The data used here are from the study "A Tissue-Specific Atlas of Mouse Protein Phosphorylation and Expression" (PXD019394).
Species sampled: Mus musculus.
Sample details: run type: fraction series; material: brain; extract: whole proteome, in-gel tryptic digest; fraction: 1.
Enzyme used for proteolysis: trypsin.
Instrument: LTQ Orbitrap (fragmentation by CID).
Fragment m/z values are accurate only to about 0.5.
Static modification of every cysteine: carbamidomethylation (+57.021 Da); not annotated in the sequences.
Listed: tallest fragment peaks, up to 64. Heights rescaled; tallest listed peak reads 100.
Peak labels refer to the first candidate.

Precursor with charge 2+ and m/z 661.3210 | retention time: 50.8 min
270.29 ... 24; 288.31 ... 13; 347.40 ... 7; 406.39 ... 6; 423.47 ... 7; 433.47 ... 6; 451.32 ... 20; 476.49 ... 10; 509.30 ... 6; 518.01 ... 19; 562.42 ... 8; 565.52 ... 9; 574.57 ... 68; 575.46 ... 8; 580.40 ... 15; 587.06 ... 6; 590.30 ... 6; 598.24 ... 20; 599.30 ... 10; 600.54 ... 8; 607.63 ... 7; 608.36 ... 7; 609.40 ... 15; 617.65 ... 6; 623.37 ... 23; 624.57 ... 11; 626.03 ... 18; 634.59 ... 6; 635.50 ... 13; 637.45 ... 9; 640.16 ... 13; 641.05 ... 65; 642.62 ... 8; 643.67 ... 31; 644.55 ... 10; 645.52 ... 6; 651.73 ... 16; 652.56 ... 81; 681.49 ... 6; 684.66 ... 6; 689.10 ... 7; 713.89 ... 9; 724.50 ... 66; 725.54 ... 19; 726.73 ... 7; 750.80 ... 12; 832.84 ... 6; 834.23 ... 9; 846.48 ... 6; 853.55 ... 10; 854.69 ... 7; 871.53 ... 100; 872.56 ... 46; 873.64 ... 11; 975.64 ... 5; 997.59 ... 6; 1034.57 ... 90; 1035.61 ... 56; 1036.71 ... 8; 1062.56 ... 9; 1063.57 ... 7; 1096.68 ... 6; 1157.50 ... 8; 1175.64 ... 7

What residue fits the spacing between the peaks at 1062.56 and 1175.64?
Measured gap 113.08 versus residue mass 113.08: a match to leucine or isoleucine (L/I).

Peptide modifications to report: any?
Yes, list oxidation on M7.

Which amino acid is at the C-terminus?
Lysine, K.

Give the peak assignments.
347.40  y3
476.49  y4
623.37  y5
724.50  y6
871.53  y7
1034.57  y8
518.01  y8++
574.57  y9++
288.31  b3
451.32  b4
598.24  b5
846.48  b7
975.64  b8
1062.56  b9
1175.64  b10
853.55  y7-H2O
565.52  y9-H2O++
270.29  b3-H2O
580.40  b5-H2O
681.49  b6-H2O
652.56  precursor-H2O++
725.54  y6 isotope
854.69  y7-H2O isotope
872.56  y7 isotope
1035.61  y8 isotope
1063.57  b9 isotope

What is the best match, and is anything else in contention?
SSIYFTM[Oxidation]ESLK (prob. 99%)

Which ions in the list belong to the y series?
y3, y4, y5, y6, y7, y8 and y9.